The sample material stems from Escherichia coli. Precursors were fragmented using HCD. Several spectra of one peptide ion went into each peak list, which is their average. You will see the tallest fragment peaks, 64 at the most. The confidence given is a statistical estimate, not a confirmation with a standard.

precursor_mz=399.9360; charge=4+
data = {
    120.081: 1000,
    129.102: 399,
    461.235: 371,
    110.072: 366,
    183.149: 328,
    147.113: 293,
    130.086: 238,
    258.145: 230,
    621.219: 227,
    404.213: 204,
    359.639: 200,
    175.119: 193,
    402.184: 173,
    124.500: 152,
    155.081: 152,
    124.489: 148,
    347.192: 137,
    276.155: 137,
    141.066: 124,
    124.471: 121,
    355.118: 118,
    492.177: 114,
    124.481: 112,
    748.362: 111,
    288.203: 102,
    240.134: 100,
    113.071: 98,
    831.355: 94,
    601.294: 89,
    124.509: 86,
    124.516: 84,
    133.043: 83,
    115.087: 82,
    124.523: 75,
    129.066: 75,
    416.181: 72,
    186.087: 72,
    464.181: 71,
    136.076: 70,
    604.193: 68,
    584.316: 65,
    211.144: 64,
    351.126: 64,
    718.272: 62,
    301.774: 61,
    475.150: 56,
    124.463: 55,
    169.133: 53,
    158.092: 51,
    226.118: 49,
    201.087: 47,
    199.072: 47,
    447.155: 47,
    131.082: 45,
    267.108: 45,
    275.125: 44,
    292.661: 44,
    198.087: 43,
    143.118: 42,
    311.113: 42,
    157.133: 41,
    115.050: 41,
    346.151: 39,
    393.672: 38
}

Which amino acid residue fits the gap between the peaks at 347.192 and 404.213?
The gap equals 57.021 and corresponds to glycine (G), which has a residue mass of 57.021.

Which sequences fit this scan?
C[+57.0215]GHHEPIFGTGGAEK
Estimated probability: 99%

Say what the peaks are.
110.072 is imm H | 115.050 is internal GG | 120.081 is imm F | 129.066 is internal GA | 129.102 is y1-H2O | 130.086 is y1-NH3 | 133.043 is a1 | 147.113 is y1 | 183.149 is internal PI-CO | 186.087 is internal GGA | 201.087 is internal AE | 211.144 is internal PI | 258.145 is y2-H2O | 267.108 is internal HE | 275.125 is internal HH | 276.155 is y2 | 311.113 is b5++ | 347.192 is y3 | 355.118 is b3 | 359.639 is b6++ | 404.213 is y4 | 416.181 is b7++ | 461.235 is y5 | 464.181 is a4 | 492.177 is b4 | 601.294 is y7-H2O | 621.219 is b5 | 718.272 is b6 | 748.362 is y8-H2O | 831.355 is b7

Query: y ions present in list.
y1, y2, y3, y4 and y5.

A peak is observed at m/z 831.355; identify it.
Identity of m/z 831.355: b7 - the first 7 residues (CGHHEPI), charge 1+.